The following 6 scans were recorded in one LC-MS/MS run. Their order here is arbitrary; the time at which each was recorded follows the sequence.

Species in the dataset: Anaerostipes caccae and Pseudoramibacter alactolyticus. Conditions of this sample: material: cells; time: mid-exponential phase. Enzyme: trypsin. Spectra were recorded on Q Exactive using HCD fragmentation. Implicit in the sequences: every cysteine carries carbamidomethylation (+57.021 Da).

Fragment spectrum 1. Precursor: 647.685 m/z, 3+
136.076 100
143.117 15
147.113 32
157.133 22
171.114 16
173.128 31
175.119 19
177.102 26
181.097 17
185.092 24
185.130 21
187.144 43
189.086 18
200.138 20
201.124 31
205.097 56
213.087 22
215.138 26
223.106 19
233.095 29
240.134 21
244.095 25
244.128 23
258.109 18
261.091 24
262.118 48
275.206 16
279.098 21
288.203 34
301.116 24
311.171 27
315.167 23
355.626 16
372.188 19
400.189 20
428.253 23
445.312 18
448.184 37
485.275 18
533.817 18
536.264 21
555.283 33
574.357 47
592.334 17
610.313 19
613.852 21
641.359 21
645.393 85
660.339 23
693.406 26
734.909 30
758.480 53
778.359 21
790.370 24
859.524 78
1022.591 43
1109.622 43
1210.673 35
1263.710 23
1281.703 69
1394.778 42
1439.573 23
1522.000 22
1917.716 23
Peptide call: FGGADVLATSYTLAQ[Deamidated]GIKK, near certain
Explained peaks: y1 = 147.113, y2 = 275.206, y4 = 445.312, y5 = 574.357, y6 = 645.393, y7 = 758.480, y8 = 859.524, y9 = 1022.591, y10 = 1109.622, y11 = 1210.673, y12 = 1281.703, y12^2 = 641.359, y13 = 1394.778, b2 = 205.097, b3 = 262.118, b5 = 448.184, b7 = 660.339, y12-H2O = 1263.710, a2 = 177.102, int GI-CO = 143.117, int LA-CO = 157.133, int GI = 171.114, int LA = 185.130, int TL-CO = 187.144, int TS = 189.086, int TL = 215.138, int GAD = 244.095, int AQ[Deamidated]G = 258.109, int GGAD = 301.116, int Q[Deamidated]GIK = 428.253, imm(Y) = 136.076
Eluted at 42.0 min

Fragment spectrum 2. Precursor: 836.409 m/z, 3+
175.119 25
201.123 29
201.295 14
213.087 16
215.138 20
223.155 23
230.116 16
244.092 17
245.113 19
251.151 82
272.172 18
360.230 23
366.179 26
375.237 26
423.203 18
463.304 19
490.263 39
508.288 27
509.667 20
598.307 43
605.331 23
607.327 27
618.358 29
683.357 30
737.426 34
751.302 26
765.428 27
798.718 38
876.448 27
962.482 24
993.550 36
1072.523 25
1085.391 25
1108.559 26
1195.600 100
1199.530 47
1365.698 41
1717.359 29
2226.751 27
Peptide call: LHN[Deamidated]GLADFSADGISDDLFKDISR, near certain
Explained peaks: y1 = 175.119, y3 = 375.237, y4 = 490.263, y5 = 618.358, y6 = 765.428, y8 = 993.550, y9 = 1108.559, y10 = 1195.600, y10^2 = 598.307, y12 = 1365.698, y12^2 = 683.357, y22^3 = 798.718, b2 = 251.151, b3 = 366.179, b4 = 423.203, b6 = 607.327, b12 = 1199.530, a2 = 223.155, int IS = 201.123, int ADG = 244.092
Eluted at 56.2 min

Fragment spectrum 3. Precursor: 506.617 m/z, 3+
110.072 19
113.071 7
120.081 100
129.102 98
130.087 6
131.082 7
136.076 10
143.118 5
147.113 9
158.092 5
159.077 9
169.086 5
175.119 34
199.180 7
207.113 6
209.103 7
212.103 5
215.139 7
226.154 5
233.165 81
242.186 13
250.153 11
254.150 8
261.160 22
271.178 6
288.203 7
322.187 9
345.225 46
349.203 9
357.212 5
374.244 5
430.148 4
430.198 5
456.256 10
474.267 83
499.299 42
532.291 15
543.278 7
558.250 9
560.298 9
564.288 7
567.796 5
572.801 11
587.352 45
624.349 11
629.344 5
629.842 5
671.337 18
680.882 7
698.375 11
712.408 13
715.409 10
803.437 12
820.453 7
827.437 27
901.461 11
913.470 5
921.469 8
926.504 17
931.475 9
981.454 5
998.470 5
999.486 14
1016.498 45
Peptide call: FILKN[Deamidated]GEQIEGIR, very likely
Explained peaks: y1 = 175.119, y2 = 288.203, y3 = 345.225, y4 = 474.267, y5 = 587.352, y6 = 715.409, y9 = 1016.498, y10^2 = 572.801, y11^2 = 629.344, b2 = 261.160, b3 = 374.244, b7 = 803.437, y1-NH3 = 158.092, y2-NH3 = 271.178, y4-H2O = 456.256, y6-H2O^2 = 349.203, y10-NH3^2 = 564.288, b8-H2O = 913.470, a2 = 233.165, int LK = 242.186, int LKN[Deamidated] = 357.212, imm(F) = 120.081, y11^2 iso1 = 629.842
Eluted at 34.6 min

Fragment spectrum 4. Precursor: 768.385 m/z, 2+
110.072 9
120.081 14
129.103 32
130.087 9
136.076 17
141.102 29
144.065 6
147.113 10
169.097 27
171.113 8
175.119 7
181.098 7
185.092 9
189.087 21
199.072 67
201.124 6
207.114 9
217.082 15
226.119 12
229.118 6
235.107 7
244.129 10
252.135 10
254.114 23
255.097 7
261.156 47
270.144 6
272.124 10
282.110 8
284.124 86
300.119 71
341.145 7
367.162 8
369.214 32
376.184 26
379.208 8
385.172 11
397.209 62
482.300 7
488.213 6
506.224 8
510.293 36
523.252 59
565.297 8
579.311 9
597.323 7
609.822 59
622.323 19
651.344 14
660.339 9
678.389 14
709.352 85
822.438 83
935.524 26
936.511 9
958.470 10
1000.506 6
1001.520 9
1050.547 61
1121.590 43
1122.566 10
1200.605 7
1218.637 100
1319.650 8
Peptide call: DTTPADIISVFN[Deamidated]NK, very likely
Explained peaks: y1 = 147.113, y2 = 261.156, y3 = 376.184, y4 = 523.252, y5 = 622.323, y6 = 709.352, y7 = 822.438, y8 = 935.524, y9 = 1050.547, y10 = 1121.590, y11 = 1218.637, y11^2 = 609.822, y12^2 = 660.339, b2 = 217.082, y1-H2O = 129.103, y1-NH3 = 130.087, y2-NH3 = 244.129, y4-NH3 = 506.224, y12-H2O^2 = 651.344, b2-H2O = 199.072, b3-H2O = 300.119, a2 = 189.087, int PA-CO = 141.102, int PA = 169.097, int IS = 201.124, int DI = 229.118, int TPA-H2O = 252.135, int TPA = 270.144, int PAD = 284.124, int TPAD = 385.172, int PADI = 397.209, int PADII = 510.293, int PADIIS = 597.323, imm(F) = 120.081
Eluted at 53.6 min

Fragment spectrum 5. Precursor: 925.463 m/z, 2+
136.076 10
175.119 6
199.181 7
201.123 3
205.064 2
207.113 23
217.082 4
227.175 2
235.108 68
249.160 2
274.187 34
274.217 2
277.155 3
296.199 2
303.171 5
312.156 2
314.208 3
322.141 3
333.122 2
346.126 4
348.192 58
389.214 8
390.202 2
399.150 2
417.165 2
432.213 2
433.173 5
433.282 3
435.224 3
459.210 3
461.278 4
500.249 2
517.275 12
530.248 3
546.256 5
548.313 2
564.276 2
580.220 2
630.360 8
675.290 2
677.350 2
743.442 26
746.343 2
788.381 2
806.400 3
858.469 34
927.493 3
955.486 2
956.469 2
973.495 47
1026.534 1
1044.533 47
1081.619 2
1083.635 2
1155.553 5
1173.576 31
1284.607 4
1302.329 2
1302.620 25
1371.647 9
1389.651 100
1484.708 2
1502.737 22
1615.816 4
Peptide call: AYLISEEAN[Deamidated]DLLQDVR, near certain
Explained peaks: y1 = 175.119, y2 = 274.187, y3 = 389.214, y4 = 517.275, y5 = 630.360, y6 = 743.442, y7 = 858.469, y8 = 973.495, y9 = 1044.533, y10 = 1173.576, y11 = 1302.620, y12 = 1389.651, y13 = 1502.737, y14 = 1615.816, b2 = 235.108, b3 = 348.192, b4 = 461.278, b5 = 548.313, b6 = 677.350, b7 = 806.400, y4-NH3 = 500.249, y8-H2O = 955.486, y8-NH3 = 956.469, y11-H2O = 1284.607, y12-H2O = 1371.647, b7-H2O = 788.381, a2 = 207.113, a4 = 433.282, int LI-CO = 199.181, int IS = 201.123, int SE = 217.082, int LI = 227.175, int YL-CO = 249.160, int YL = 277.155, int LIS-H2O = 296.199, int LIS = 314.208, int SEE = 346.126, int SEEA = 417.165, int ISEE = 459.210, imm(Y) = 136.076
Eluted at 47.0 min

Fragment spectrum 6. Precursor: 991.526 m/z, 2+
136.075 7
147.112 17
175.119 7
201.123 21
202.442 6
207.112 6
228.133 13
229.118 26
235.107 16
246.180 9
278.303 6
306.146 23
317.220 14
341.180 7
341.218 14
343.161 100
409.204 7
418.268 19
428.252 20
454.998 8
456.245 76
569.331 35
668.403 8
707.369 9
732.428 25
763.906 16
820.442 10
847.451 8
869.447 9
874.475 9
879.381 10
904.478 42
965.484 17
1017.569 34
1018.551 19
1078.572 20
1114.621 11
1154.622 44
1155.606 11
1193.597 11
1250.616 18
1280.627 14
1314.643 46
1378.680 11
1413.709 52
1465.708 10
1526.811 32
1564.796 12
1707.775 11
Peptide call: DINIIVCHLGN[Deamidated]GASVTAVK, near certain
Explained peaks: y1 = 147.112, y2 = 246.180, y3 = 317.220, y4 = 418.268, y8 = 732.428, y9 = 847.451, y10 = 904.478, y11 = 1017.569, y12 = 1154.622, y13 = 1314.643, y14 = 1413.709, y14^2 = 707.369, y15 = 1526.811, y15^2 = 763.906, y16^2 = 820.442, b2 = 229.118, b3 = 343.161, b4 = 456.245, b5 = 569.331, b6 = 668.403, b8 = 965.484, b9 = 1078.572, b11 = 1250.616, b13 = 1378.680, b14 = 1465.708, b15 = 1564.796, a2 = 201.123, a4 = 428.252, int IN = 228.133, int INI = 341.218
Eluted at 44.7 min